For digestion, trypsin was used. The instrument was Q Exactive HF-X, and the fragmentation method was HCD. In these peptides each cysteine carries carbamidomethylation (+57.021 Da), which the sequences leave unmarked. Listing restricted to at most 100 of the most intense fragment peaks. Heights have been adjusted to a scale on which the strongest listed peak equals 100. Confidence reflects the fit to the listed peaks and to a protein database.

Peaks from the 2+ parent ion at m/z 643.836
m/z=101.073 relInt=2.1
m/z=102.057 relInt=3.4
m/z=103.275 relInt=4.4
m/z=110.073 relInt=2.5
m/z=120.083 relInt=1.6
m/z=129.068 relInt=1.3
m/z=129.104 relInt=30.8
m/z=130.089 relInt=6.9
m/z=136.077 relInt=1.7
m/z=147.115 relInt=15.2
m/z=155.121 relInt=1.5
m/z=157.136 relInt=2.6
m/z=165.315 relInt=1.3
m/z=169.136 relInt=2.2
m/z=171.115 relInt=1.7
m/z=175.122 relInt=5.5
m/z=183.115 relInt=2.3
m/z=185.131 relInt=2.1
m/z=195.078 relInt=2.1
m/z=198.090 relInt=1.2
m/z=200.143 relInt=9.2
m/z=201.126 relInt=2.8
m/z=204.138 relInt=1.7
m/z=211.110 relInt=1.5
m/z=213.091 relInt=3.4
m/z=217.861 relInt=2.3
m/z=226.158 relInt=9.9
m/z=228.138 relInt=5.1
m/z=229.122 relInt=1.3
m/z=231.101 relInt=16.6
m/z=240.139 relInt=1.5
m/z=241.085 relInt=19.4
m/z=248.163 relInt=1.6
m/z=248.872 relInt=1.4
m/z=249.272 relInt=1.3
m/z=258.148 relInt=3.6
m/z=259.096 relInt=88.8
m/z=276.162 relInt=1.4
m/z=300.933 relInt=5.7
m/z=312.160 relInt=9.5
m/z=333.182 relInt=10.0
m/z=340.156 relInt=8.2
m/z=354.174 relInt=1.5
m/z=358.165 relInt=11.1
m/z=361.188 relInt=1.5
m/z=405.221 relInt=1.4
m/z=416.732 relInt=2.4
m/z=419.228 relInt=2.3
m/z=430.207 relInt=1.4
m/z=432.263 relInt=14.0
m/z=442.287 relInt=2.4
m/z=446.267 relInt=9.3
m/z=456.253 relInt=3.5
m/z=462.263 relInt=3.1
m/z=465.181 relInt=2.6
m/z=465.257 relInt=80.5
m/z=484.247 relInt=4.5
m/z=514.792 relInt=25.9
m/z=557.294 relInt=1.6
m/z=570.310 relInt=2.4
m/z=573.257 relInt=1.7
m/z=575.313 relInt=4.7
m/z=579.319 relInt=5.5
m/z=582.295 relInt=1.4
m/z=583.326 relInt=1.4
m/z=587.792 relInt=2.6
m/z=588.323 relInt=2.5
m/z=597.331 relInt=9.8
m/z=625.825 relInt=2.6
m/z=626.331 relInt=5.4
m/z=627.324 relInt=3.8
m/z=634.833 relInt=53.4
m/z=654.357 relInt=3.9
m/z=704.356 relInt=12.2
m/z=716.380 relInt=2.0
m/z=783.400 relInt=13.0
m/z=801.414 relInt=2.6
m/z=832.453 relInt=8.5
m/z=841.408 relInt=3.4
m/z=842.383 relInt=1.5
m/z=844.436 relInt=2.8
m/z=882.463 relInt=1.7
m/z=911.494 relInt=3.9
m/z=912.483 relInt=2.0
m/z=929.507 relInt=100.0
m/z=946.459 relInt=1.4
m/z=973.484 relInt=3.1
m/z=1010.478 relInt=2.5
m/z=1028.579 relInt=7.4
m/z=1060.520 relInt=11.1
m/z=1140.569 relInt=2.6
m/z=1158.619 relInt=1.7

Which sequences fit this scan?
EEVPKEEIGEK, probability 0.99

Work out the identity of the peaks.
147.115: y1
276.162: y2
333.182: y3
446.267: y4
575.313: y5
704.356: y6
832.453: y7
416.732: y7++
929.507: y8
465.257: y8++
1028.579: y9
514.792: y9++
579.319: y10++
259.096: b2
358.165: b3
841.408: b7
1140.569: b10
129.104: y1-H2O
130.089: y1-NH3
258.148: y2-H2O
911.494: y8-H2O
912.483: y8-NH3
456.253: y8-H2O++
570.310: y10-H2O++
241.085: b2-H2O
340.156: b3-H2O
102.057: a1
231.101: a2
634.833: p-H2O++
171.115: internal IG
201.126: internal EV-CO
211.110: internal EV-H2O
226.158: internal PK
229.122: internal EV
484.247: internal PKEE
597.331: internal PKEEI
654.357: internal PKEEIG